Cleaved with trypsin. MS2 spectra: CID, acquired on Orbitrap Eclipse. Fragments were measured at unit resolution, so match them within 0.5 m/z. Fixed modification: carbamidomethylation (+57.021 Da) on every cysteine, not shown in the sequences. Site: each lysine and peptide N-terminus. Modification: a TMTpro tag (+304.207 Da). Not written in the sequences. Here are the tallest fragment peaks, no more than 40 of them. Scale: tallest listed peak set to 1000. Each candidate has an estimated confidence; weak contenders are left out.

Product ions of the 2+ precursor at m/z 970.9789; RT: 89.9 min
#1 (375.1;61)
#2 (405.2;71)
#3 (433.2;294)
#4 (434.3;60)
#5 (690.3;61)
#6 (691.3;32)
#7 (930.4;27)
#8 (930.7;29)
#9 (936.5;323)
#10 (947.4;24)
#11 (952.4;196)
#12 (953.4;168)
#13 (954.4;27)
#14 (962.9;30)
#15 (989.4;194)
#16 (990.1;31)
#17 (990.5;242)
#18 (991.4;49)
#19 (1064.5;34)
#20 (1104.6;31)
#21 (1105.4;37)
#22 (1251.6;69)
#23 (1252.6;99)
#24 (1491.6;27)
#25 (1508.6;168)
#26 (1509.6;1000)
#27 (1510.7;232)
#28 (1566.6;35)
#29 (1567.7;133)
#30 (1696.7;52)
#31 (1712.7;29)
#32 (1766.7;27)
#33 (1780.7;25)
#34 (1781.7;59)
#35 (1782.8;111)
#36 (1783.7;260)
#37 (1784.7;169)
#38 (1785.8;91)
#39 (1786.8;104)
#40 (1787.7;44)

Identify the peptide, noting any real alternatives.
QPCFDWLSLDEAR 99%

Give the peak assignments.
375.1: y3 | 989.4: y8 | 1104.6: y9 | 1508.6: y12 | 433.2: b1 | 952.4: b5 | 1566.6: b10 | 1766.7: b12 | 1491.6: y12-NH3 | 405.2: a1 | 434.3: b1 isotope

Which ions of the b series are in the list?
b1, b5, b10 and b12.